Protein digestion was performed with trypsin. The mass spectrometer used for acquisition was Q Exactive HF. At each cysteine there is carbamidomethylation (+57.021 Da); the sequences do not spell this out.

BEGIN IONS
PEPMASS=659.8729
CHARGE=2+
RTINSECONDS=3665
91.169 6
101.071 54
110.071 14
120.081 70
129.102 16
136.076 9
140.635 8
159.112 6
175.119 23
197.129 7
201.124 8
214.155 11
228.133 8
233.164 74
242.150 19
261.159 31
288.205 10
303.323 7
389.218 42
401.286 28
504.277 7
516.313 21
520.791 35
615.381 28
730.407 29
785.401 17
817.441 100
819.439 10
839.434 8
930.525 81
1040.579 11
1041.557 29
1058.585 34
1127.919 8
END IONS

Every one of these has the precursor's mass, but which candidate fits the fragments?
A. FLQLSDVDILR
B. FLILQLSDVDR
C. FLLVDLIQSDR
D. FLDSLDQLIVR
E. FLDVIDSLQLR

A, which is FLQLSDVDILR. Matched b and y ions by option: 11 for A, 6 for B, 3 for C, 3 for D and 4 for E.

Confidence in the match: secure
What each peak is:
y1	175.119
y2	288.205
y3	401.286
y4	516.313
y5	615.381
y6	730.407
y7	817.441
y8	930.525
y9	1058.585
b2	261.159
b3	389.218
y9-H2O	1040.579
y9-NH3	1041.557
y9-H2O++	520.791
a2	233.164
int. LS	201.124
int. LQ-CO	214.155
int. LQ	242.150
Imm-Q	101.071
Imm-F	120.081